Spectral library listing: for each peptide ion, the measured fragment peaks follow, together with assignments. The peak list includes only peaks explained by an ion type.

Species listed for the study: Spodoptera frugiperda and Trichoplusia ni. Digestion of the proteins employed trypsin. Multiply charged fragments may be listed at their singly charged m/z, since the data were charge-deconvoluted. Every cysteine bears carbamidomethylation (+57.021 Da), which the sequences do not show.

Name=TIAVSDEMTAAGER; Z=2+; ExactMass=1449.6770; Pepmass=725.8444
MZ | Relative intensity | annotation
:-: | :-: | :-:
187.145 | 0.55 | a2
215.139 | 0.33 | b2
286.177 | 0.25 | b3
604.305 | 0.09 | y6
735.350 | 0.09 | y7
864.382 | 0.08 | y8
979.407 | 0.17 | y9
1066.447 | 1.00 | y10
1165.520 | 0.20 | y11
1236.553 | 0.67 | y12
Match confidence: near certain, 99%

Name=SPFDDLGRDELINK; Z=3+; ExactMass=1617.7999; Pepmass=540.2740
MZ | Relative intensity | annotation
:-: | :-: | :-:
120.081 | 0.13 | imm F
129.102 | 0.13 | y1-18
130.087 | 0.03 | y1-17
147.113 | 0.13 | y1
157.097 | 0.30 | a2
185.093 | 0.16 | b2
217.134 | 0.08 | int PF-28
244.130 | 0.07 | y2-17
245.129 | 0.03 | int PF
261.155 | 0.16 | y2
766.396 | 0.09 | y13^2+
1057.607 | 0.17 | y9
1132.492 | 0.02 | b10
1172.626 | 0.10 | y10
1287.656 | 0.49 | y11
1434.723 | 1.00 | y12
1531.777 | 0.76 | y13
Match confidence: near certain, 99%

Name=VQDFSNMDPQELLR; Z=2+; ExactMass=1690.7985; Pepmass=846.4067
MZ | Relative intensity | annotation
:-: | :-: | :-:
120.080 | 0.02 | imm F
175.119 | 0.07 | y1
200.141 | 0.01 | a2
211.108 | 0.05 | b2-17
228.134 | 0.11 | b2
235.108 | 0.01 | int FS
244.093 | 0.08 | int QD
263.103 | 0.02 | int DF
288.202 | 0.02 | y2
326.133 | 0.01 | b3-17
343.162 | 0.16 | b3
350.136 | 0.01 | int DFS
391.160 | 0.01 | int QDF
401.288 | 0.05 | y3
530.330 | 0.02 | y4
737.427 | 0.01 | y6-18
755.442 | 1.00 | y6
870.469 | 0.15 | y7
1001.511 | 0.11 | y8
1115.550 | 0.15 | y9
1202.586 | 0.27 | y10
1349.663 | 0.18 | y11
1447.667 | 0.01 | y12-17
1464.680 | 0.37 | y12
1575.714 | 0.02 | y13-17
Match confidence: near certain, 99%

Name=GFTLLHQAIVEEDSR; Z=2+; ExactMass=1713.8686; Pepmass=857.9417
MZ | Relative intensity | annotation
:-: | :-: | :-:
175.118 | 0.04 | y1
177.103 | 0.03 | a2
205.097 | 0.07 | b2
251.152 | 0.03 | int LH
262.151 | 0.40 | y2
266.124 | 0.06 | int HQ
288.135 | 0.13 | b3-18
306.145 | 0.23 | b3
377.175 | 0.02 | y3
401.219 | 0.14 | b4-18
419.229 | 0.08 | b4
532.312 | 0.03 | b5
635.266 | 0.03 | y5
641.379 | 0.04 | a6
669.373 | 0.03 | b6
734.335 | 0.08 | y6
755.902 | 0.06 | y13^2+
797.429 | 0.07 | b7
847.424 | 0.06 | y7
868.468 | 0.07 | b8
918.452 | 0.46 | y8
1029.495 | 0.13 | y9-17
1046.512 | 0.61 | y9
1183.571 | 1.00 | y10
1296.651 | 0.24 | y11
1714.876 | 0.70 | precursor
Match confidence: near certain, 99%